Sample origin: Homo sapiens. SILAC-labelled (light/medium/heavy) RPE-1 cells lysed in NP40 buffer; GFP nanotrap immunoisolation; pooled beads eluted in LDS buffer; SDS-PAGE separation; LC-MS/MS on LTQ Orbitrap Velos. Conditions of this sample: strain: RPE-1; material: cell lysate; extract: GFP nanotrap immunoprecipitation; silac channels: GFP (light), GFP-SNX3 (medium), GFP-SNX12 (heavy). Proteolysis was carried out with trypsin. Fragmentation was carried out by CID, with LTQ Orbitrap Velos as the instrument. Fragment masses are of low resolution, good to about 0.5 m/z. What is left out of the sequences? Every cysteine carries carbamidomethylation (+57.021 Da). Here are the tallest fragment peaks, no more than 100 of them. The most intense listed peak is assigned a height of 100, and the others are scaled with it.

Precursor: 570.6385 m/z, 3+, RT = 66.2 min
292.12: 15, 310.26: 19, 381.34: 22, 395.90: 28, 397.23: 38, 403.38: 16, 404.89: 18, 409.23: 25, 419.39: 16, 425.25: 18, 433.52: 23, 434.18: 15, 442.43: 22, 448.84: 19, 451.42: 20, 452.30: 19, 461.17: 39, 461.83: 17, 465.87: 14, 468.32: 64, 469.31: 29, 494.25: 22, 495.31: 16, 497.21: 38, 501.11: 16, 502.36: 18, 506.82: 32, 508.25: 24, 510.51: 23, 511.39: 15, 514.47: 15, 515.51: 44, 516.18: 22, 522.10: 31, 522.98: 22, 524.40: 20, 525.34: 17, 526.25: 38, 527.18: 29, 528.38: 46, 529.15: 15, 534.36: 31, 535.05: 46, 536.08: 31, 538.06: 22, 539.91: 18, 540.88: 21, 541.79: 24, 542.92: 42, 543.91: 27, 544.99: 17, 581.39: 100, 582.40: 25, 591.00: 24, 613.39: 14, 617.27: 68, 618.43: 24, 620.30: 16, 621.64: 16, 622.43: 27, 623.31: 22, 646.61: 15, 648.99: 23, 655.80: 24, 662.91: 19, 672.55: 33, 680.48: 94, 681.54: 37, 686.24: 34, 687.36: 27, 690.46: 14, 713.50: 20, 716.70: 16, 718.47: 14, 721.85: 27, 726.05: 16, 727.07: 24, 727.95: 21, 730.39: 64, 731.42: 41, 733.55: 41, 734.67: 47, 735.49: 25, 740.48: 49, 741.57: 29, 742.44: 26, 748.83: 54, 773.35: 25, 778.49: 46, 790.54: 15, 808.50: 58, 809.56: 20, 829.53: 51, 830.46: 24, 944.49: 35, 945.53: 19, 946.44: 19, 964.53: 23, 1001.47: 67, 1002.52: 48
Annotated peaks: y5 = 581.39 | y6 = 680.48 | y4 = 468.32 | y7 = 808.50 | b14 2+ = 778.49 | b5 = 526.25 | y6 iso1 = 681.54 | b6 = 686.24 | b12 2+ = 672.55 | b13 2+ = 721.85 | y5 iso1 = 582.40 | b7 = 773.35 | b5-H2O = 508.25 | y7 iso1 = 809.56 | y7 2+ = 404.89
Sequences that fit:
1) SR(+10)SQGCSEQVLTVLK(+8), 99%
PTMs: a heavy SILAC label on R2 and a heavy SILAC label on K15; Formula: C57[13C]12H122N16[15N]6O25S; Precursor mass error: +2.3 ppm; Bond coverage: 10 of 14; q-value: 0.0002; Protein: DNA-dependent protein kinase catalytic subunit (PRKDC, P78527); Taxon: Homo sapiens; Stretches of unproven order: S1-G5